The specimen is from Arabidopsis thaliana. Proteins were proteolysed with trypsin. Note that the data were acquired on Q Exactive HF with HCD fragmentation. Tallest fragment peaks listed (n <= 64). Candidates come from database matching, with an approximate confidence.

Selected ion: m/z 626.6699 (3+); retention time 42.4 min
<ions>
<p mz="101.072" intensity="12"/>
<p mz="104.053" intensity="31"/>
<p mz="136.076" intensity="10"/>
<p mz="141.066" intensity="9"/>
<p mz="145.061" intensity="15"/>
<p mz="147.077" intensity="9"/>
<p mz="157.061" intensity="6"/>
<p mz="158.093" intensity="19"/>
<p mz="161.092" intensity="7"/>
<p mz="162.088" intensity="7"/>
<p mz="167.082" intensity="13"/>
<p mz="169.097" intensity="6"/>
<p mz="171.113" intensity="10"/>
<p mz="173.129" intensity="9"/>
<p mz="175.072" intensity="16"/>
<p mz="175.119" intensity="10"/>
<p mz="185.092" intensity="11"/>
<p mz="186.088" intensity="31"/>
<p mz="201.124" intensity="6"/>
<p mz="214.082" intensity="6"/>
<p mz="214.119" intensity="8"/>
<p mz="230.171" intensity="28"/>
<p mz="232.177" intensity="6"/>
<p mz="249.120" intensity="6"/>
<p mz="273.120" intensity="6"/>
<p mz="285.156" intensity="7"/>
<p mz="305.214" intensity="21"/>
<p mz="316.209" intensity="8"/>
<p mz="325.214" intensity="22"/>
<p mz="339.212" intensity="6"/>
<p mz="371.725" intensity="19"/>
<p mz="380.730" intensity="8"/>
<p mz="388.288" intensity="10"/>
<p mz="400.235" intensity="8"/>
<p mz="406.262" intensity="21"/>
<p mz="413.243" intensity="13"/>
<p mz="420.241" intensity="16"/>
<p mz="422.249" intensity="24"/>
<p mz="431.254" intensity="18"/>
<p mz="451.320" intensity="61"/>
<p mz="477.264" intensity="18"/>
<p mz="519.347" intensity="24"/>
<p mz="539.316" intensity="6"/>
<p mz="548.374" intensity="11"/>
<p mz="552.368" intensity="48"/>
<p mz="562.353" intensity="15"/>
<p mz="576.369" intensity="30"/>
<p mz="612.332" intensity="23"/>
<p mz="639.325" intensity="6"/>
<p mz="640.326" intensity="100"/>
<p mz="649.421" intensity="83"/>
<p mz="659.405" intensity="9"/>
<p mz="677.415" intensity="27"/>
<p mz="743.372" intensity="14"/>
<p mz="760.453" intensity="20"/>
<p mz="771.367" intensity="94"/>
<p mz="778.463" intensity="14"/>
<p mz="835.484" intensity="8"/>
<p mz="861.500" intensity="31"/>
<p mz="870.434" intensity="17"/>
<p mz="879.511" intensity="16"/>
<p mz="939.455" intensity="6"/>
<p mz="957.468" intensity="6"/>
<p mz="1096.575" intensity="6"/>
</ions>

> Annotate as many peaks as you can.
451.320 [y1 +K(+304.21)], 552.368 [y2 +T], 649.421 [y3 +P], 325.214 [y3++], 420.241 [b1 +(+304.21)-D], 477.264 [b2 +G], 640.326 [b3 +Y], 771.367 [b4 +M], 870.434 [b5 +V], 957.468 [b6 +S], 316.209 [y3-H2O++], 760.453 [y4-NH3], 380.730 [y4-NH3++], 939.455 [b6-H2O], 612.332 [a3], 743.372 [a4], 145.061 [int. SG], 147.077 [int. SS-CO], 157.061 [int. SS-H2O], 158.093 [int. GQ-CO], 175.072 [int. SS], 186.088 [int. GQ], 273.120 [int. SGQ], 101.072 [Q immonium], 104.053 [M immonium], 136.076 [Y immonium], 305.214 [cleaved tag]

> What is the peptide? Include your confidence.
* (+304.21)-DGYMVSSGQPTK(+304.21)	99%

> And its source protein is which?
Small ribosomal subunit protein uS3z (RPS3A, Q9SIP7), residues 154 to 165 (shared; other genes: 3).

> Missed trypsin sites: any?
No missed cleavages.